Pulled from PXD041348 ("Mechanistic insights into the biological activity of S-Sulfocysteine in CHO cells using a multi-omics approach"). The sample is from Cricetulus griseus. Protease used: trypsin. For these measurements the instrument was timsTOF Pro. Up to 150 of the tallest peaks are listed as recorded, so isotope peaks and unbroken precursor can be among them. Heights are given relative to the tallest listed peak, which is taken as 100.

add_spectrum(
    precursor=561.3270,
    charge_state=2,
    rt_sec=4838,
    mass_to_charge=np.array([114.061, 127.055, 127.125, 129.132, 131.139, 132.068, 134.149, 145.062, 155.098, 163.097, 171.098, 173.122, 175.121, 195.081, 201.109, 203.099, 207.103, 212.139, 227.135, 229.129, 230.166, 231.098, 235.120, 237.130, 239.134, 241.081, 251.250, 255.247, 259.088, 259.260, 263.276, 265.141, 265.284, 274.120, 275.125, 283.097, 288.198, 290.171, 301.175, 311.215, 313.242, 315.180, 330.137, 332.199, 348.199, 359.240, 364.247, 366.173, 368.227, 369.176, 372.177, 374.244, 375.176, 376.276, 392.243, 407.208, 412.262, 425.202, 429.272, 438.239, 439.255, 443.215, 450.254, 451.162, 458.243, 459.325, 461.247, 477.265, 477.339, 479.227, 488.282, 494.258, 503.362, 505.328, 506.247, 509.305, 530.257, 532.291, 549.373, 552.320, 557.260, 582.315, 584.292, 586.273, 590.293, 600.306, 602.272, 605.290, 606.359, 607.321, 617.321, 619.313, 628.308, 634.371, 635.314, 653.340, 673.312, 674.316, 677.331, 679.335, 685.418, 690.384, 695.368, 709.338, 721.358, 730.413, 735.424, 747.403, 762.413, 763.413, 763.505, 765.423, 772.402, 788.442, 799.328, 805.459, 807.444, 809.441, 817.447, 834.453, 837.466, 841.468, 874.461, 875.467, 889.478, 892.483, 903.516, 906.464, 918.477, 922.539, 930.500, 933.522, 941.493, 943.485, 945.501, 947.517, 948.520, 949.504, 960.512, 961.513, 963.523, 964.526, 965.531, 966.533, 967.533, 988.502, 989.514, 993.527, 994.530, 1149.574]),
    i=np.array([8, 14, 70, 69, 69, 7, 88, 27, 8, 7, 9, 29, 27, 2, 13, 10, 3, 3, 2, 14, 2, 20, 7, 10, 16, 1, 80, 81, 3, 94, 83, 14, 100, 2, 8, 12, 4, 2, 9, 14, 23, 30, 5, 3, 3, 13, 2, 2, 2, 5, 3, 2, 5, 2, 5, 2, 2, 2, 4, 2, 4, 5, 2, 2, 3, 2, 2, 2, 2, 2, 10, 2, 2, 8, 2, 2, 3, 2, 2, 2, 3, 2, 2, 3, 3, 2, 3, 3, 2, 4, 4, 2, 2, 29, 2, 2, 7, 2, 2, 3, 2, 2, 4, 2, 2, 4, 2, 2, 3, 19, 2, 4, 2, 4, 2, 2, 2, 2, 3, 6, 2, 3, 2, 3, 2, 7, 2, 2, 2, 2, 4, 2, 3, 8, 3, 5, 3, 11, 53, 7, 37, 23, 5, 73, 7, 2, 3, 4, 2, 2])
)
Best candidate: [+304.2071]-SLEEALR
Confidence: weak, 55%
Runners-up: [+304.2071]-SLEEAIR [very weak, 35%]
Precursor neutral mass: 1120.639 Da
Annotated peaks (top candidate):
134.149 → reporter
127.125 → reporter
131.139 → reporter
129.132 → reporter
634.371 → b3
175.121 → y1
763.413 → b4
359.240 → y3
488.282 → y4
505.328 → b2
834.453 → b5
947.517 → b6
392.243 → b1
617.321 → y5
288.198 → y2
730.413 → y6
948.520 → b6 isotope
477.339 → a2
552.320 → p-H2O^2
600.306 → y5-NH3
364.247 → a1